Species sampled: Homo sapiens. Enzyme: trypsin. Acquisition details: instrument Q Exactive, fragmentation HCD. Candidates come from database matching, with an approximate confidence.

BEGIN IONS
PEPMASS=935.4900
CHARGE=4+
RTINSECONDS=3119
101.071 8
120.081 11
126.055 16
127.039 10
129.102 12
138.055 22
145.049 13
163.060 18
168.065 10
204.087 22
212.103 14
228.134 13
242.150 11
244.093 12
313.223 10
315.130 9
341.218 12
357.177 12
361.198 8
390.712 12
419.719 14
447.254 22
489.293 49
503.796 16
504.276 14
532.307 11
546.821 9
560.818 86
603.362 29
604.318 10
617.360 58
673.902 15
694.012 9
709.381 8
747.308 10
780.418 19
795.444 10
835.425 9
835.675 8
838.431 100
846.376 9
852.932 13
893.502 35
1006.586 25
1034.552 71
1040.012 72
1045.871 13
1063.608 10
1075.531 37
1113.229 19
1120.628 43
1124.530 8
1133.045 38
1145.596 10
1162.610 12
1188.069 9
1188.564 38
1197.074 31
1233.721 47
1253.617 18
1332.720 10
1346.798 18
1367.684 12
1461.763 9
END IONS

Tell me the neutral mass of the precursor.
(m/z − 1.00728) × 4 = 3737.931 Da.

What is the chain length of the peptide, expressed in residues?
The peptide is 33 residues long.

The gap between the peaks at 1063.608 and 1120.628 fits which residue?
It works out to 57.020, which fits glycine (G) (residue mass 57.021).

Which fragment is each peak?
838.431 is y6 | 560.818 is b11^2+ | 1040.012 is y17^2+ | 1034.552 is y8 | 617.360 is b12^2+ | 489.293 is y3 | 1233.721 is b12 | 1120.628 is b11 | 1133.045 is y19^2+ | 1188.564 is y20-NH3^2+ | 1075.531 is y18^2+ | 893.502 is b8 | 1197.074 is y20^2+ | 1006.586 is b9 | 447.254 is b8^2+ | 780.418 is b7 | 1253.617 is y21^2+ | 1346.798 is b13 | 503.796 is b9^2+ | 673.902 is b13^2+ | 212.103 is internal-PN | 419.719 is y6^2+ | 852.932 is y14^2+ | 228.134 is internal-LGG | 1045.871 is b29^3+ | 357.177 is internal-IQD | 129.102 is y1-H2O | 390.712 is b7^2+ | 244.093 is internal-QD | 341.218 is internal-LLGG | 1162.610 is y9 | 532.307 is b10^2+ | 242.150 is internal-IQ | 1063.608 is b10 | 1332.720 is y11 | 747.308 is internal-PNYGWE | 795.444 is b15^2+ | 604.318 is y4 | 315.130 is internal-QDA | 1188.069 is y20-H2O^2+ | 1461.763 is y12 | 101.071 is imm. Q | 709.381 is b6 | 1124.530 is y19-NH3^2+

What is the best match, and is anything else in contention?
KLMHQAALLGGLIQDAPNYGWEVAQPVPHDWRK, 0.99

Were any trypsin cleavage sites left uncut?
2, located after K1 and R32.

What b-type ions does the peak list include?
b6, b7, b8, b9, b10, b11, b12, b13, b15 and b29.